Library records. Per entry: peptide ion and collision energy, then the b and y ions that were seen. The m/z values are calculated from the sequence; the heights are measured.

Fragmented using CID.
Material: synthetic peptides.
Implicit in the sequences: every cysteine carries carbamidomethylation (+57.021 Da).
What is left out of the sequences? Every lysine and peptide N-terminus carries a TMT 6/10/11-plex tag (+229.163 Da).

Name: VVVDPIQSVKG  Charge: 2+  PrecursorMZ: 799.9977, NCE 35
[
329.239   13 (b1)
428.307   15 (b2)
433.297   8 (y2)
527.375   12 (b3)
532.366   4 (y3)
619.398   8 (y4)
642.402   92 (b4)
739.455   1 (b5)
747.456   5 (y5)
762.482   22 (b10++)
852.539   4 (b6)
860.540   1 (y6)
957.593   100 (y7)
980.598   3 (b7)
1067.630   2 (b8)
1072.620   17 (y8)
1166.698   2 (b9)
1171.688   13 (y9)
1270.757   13 (y10)
]

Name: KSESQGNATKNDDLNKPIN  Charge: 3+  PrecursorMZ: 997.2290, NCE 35
[
587.428   14 (b1)
595.333   3 (b7++)
630.851   2 (b8++)
674.460   5 (b2)
681.375   3 (b9++)
700.456   11 (y4)
803.503   18 (b3)
814.498   8 (y5)
860.004   23 (b10++)
865.496   6 (y11++)
890.535   6 (b4)
901.015   9 (y12++)
917.025   14 (b11++)
927.582   32 (y6)
958.036   3 (y13++)
974.539   67 (b12++)
1018.593   8 (b5)
1032.052   100 (b13++)
1042.609   23 (y7)
1050.576   3 (y15++)
1075.615   5 (b6)
1088.594   11 (b14++)
1094.092   9 (y16++)
1145.616   27 (b15++)
1157.636   6 (y8)
1158.613   5 (y17++)
1189.658   8 (b7)
1202.129   6 (y18++)
1260.695   8 (b8)
1271.679   3 (y9)
1324.245   15 (b16++)
1361.743   6 (b9)
1372.771   14 (b17++)
1948.070   2 (b12)
]